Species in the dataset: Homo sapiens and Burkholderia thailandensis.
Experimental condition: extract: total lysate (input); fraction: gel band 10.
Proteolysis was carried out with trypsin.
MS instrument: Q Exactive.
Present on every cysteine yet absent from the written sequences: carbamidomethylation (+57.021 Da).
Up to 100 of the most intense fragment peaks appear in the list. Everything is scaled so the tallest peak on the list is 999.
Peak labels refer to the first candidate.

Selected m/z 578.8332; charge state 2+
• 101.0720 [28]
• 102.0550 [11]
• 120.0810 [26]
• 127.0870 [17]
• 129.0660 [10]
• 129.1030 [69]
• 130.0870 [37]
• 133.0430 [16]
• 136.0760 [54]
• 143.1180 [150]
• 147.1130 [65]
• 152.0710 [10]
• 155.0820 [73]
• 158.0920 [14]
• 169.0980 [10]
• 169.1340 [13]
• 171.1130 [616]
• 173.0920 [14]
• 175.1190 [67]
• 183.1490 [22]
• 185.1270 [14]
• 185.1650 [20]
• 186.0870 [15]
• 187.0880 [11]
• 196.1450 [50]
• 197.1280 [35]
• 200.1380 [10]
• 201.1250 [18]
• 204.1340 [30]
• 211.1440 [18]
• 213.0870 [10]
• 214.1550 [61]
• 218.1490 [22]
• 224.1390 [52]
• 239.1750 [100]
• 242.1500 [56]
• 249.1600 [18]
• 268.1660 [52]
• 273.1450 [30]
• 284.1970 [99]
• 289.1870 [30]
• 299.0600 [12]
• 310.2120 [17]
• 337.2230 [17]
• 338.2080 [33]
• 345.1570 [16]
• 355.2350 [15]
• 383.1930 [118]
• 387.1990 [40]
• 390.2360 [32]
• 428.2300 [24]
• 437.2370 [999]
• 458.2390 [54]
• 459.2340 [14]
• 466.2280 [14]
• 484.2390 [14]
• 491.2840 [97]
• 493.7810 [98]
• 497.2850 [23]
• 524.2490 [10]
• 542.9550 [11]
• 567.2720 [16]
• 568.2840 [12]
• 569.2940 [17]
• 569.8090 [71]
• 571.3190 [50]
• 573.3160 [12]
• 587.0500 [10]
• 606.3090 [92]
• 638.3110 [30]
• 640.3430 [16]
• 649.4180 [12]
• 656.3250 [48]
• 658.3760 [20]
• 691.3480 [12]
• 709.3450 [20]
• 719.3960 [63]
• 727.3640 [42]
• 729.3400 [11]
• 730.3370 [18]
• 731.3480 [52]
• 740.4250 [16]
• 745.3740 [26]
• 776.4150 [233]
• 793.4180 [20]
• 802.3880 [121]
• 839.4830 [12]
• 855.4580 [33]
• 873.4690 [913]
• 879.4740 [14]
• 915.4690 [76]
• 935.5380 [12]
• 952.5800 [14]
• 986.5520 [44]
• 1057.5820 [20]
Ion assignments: y1 at 147.1130 | y2 at 218.1490 | y3 at 289.1870 | y4 at 390.2360 | y5 at 491.2840 | y6 at 606.3090 | y7 at 719.3960 | y8 at 776.4150 | y9 at 873.4690 | y9²⁺ at 437.2370 | y10 at 986.5520 | y10²⁺ at 493.7810 | y11 at 1057.5820 | b2 at 171.1130 | b3 at 284.1970 | y1-H2O at 129.1030 | y1-NH3 at 130.0870 | y2-H2O at 200.1380 | y2-NH3 at 201.1250 | y9-H2O at 855.4580 | y9-H2O²⁺ at 428.2300 | a2 at 143.1180 | int. PG-CO at 127.0870 | int. PG at 155.0820 | int. TA at 173.0920 | int. LP-CO at 183.1490 | int. AL at 185.1270 | int. LP at 211.1440 | int. LPG at 268.1660 | int. PGLD at 383.1930 | int. PGLDT at 484.2390
First choice: VALPGLDTTAAK - 0.99
Modified residues: none
Formula: C51H89N13O17
Calculated mass: 1155.6499 Da
Mass error: +1.6 ppm
Share of listed intensity explained: 70%
Backbone bonds with an ion: 11 of 11
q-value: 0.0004
Protein: Peroxiredoxin, Ohr subfamily protein (C7S16_6401, A0AAW9CQG5)
Organism: Burkholderia thailandensis
Observed mass: 1155.652 Da
Stretches of unproven order: none